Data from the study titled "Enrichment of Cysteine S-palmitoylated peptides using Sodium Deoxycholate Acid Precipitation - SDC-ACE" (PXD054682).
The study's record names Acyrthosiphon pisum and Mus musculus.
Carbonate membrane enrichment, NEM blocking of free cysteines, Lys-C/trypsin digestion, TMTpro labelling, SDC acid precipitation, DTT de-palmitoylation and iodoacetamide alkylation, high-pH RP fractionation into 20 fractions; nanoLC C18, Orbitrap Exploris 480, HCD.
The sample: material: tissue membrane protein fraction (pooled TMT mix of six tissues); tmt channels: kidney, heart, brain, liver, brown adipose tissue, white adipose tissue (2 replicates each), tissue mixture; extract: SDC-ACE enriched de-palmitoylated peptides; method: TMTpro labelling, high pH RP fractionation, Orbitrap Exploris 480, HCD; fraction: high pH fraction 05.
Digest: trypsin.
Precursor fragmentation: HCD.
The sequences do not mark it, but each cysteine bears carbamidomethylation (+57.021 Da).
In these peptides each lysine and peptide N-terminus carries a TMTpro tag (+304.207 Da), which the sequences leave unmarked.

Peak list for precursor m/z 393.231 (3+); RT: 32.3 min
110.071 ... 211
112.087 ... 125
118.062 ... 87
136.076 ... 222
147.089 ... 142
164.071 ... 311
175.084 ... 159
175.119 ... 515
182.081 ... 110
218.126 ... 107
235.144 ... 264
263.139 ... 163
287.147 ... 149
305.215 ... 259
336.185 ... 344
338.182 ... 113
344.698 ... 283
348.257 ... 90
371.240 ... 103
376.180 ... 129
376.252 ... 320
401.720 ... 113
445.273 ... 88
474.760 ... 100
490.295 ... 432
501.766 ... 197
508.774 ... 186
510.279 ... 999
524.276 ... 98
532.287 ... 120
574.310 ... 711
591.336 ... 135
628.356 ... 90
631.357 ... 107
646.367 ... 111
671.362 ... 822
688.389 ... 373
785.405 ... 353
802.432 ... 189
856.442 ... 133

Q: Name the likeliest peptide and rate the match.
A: ANPPRYR
Confidence: very strong

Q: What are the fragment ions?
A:
- 112.087: imm. R-NH3
- 136.076: imm. Y
- 175.119: y1
- 305.215: whole tag
- 336.185: y5-NH3^2
- 338.182: y2
- 344.698: y5^2
- 348.257: a1
- 376.252: b1
- 401.720: y6^2
- 490.295: b2
- 574.310: y4-NH3
- 591.336: y4
- 671.362: y5-NH3
- 688.389: y5
- 785.405: y6-NH3
- 802.432: y6

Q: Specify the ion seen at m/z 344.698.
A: For m/z 344.698, the assignment is y5^2: the last 5 residues (PPRYR), charge 2+.

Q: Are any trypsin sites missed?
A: 1 altogether: after R5.